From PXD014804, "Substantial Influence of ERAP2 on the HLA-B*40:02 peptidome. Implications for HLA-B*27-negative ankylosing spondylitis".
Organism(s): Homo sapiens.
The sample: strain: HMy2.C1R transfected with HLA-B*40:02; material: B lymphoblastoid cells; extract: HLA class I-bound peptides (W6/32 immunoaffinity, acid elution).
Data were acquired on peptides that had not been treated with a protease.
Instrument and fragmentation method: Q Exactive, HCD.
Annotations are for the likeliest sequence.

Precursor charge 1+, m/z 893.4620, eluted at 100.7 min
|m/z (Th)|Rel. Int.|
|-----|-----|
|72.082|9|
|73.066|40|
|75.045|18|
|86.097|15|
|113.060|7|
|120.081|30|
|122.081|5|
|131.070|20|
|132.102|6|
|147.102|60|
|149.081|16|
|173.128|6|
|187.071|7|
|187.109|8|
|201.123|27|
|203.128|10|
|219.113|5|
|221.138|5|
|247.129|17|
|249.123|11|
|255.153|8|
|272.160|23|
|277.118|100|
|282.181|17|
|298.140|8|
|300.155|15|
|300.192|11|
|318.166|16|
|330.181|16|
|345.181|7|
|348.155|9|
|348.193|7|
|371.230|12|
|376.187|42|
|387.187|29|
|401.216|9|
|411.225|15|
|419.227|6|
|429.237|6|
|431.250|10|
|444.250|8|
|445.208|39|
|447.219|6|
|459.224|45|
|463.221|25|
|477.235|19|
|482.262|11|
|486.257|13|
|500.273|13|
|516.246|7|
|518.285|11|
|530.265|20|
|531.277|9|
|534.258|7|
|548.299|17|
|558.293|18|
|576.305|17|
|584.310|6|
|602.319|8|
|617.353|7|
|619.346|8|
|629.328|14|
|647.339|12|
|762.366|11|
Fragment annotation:
mz,ion
132.10,y1 +L
247.13,y2 +D
318.17,y3 +A
431.25,y4 +L
518.29,y5 +S
617.35,y6 +V
277.12,b2 +FE
376.19,b3 +V
463.22,b4 +S
576.31,b5 +L
647.34,b6 +A
762.37,b7 +D
300.16,y3-H2O
500.27,y5-H2O
445.21,b4-H2O
558.29,b5-H2O
629.33,b6-H2O
249.12,a2
348.19,a3
619.35,a6
173.13,internal SL-CO
187.07,internal AD
187.11,internal VS
201.12,internal SL
272.16,internal SLA
282.18,internal VSL-H2O
300.19,internal VSL
371.23,internal VSLA
387.19,internal SLAD
429.24,internal EVSL
72.08,imm. V
86.10,imm. L/I
120.08,imm. F
Sequence: FEVSLADL
Probability correct: 99%
Mods: none
Calculated monoisotopic mass: 892.4542 Da
Cleavages seen: 6 of 7
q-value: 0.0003
Taxon: Homo sapiens
Order not fixed by the main ion series: F1-E2